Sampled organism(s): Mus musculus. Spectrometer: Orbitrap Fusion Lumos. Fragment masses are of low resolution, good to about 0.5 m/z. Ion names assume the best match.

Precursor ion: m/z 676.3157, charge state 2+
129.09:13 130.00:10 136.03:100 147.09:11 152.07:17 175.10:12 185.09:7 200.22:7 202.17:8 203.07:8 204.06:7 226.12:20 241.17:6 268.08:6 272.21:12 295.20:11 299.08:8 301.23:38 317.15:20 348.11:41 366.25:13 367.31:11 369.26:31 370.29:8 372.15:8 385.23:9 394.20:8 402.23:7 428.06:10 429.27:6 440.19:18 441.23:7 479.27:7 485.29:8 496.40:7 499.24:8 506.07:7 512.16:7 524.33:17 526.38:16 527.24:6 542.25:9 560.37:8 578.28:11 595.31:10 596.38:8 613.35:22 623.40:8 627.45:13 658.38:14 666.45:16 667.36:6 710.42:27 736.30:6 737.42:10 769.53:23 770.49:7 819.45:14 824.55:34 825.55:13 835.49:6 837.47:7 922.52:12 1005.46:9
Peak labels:
y1 +K 147.09
y3 +PG 301.23
y5 +PK 526.38
y8 +AAS(ph) 835.49
y9 +S 922.52
b2 +DS 203.07
b3 +N 317.15
y1-H2O 129.09
y6-H3PO4 595.31
y7-H3PO4 666.45
y8-H3PO4 737.42
y8-H3PO4^2 369.26
y9-H3PO4 824.55
b2-H2O 185.09
b3-H2O 299.08
b5-H2O 499.24
a2 175.10
a4 402.23
p-H3PO4^2 627.45
y5 isotope 527.24
Peptide candidates:
#1 DSNLSAAS(ph)PKPGK [high]
Elemental formula: C53H91N16O23P
Calculated mass: 1350.6181 Da
Precursor error: -0.9 ppm
Matched intensity: 33%
Species: Mus musculus
Observed mass: 1350.617 Da
Order not shown by the fragments: D1-S2, A6-S8, P9-K10, P11-G12